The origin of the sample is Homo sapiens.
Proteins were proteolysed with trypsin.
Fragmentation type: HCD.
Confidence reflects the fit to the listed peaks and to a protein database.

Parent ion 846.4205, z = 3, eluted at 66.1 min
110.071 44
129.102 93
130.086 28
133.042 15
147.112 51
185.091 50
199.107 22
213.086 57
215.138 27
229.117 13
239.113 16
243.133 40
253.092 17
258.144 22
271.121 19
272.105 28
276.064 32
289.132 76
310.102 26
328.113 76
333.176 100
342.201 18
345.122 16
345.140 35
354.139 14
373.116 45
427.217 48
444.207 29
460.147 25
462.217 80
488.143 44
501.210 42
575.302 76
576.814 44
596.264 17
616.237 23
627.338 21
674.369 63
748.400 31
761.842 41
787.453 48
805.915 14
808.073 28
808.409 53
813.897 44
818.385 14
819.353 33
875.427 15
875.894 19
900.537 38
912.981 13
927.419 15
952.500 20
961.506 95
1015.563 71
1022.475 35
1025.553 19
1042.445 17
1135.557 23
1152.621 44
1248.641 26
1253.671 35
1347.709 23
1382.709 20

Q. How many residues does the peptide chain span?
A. Residue count: 22.

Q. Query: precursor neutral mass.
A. Taking the proton mass 1.00728 off the m/z and then multiplying by 3 gives 2536.240 Da.

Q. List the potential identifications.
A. DPDC[Carbamidomethyl]KPTIDLETHDIIVIEGEK
Match probability: 0.99

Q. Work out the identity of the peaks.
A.
147.11,y1 +K
333.18,y3 +GE
462.22,y4 +E
575.30,y5 +I
674.37,y6 +V
787.45,y7 +I
900.54,y8 +I
1015.56,y9 +D
1152.62,y10 +H
576.81,y10^2
1253.67,y11 +T
627.34,y11^2
1382.71,y12 +E
748.40,y13^2 +L
805.92,y14^2 +D
912.98,y16^2 +TI
961.51,y17^2 +P
1025.55,y18^2 +K
808.07,y21^3 +PDC[Carbamidomethyl]
213.09,b2 +DP
328.11,b3 +D
488.14,b4 +C[Carbamidomethyl]
616.24,b5 +K
927.42,b8 +PTI
1042.45,b9 +D
761.84,b13^2
819.35,b14^2 +D
875.89,b15^2 +I
129.10,y1-H2O
130.09,y1-NH3
258.14,y2-H2O
444.21,y4-H2O
952.50,y17-H2O^2
310.10,b3-H2O
185.09,a2
460.15,a4
199.11,int PT
215.14,int TI
229.12,int ID
239.11,int TH
243.13,int LE
253.09,int HD
276.06,int DC[Carbamidomethyl]
289.13,int C[Carbamidomethyl]K
342.20,int IDL
354.14,int THD
373.12,int PDC[Carbamidomethyl]
427.22,int PTID
501.21,int PDC[Carbamidomethyl]K
110.07,imm. H
133.04,imm. C(cam)
808.41,y21^3 isotope